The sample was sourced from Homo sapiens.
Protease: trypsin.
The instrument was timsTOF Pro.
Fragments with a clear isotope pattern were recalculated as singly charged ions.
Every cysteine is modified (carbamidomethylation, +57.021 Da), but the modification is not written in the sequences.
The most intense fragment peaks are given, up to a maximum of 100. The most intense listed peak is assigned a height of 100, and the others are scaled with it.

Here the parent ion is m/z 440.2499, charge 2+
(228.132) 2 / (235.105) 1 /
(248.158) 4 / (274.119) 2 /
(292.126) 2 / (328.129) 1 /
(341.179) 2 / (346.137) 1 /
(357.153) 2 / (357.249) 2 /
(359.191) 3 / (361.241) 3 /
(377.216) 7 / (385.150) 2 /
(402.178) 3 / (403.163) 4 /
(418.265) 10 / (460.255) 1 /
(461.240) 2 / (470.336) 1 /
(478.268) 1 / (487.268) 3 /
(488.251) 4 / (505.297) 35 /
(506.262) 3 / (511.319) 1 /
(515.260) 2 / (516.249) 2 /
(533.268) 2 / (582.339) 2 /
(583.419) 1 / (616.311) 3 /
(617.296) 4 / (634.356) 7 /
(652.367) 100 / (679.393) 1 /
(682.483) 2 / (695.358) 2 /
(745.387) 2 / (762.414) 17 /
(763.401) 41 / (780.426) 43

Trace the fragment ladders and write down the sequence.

Converting the precursor at m/z 440.2499 (2+) to neutral mass gives 878.485 Da.

y ladder as read from the C-terminus, with water plus a proton (19.018) as the base:
y2 248.158: +229.140 = possibly K + T (order not shown)
y3 361.241: +113.083 = L/I
y4 418.265: +57.024 = G
y5 505.297: +87.032 = S
y6 652.367: +147.070 = F
y7 780.426: +128.059 = Q
Interval from the last y ion to the full peptide (MH+): 99.07 = V

These singly charged ions give only part of the sequence: VQFSGL[229.140 Da]. Any L could be I.

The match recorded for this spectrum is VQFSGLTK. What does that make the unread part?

TK accounts for the 229.140 gap (calc. 229.143).
The whole peptide comes to 878.486 Da, against 878.485 measured.

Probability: 99%
Assignments: {"248.158": "y2", "361.241": "y3", "418.265": "y4", "505.297": "y5", "652.367": "y6", "780.426": "y7", "228.132": "b2", "634.356": "y6-H2O", "762.414": "y7-H2O", "763.401": "y7-NH3", "235.105": "FS internal", "274.119": "FSG-H2O internal", "292.126": "FSG internal", "359.191": "SGLT internal"}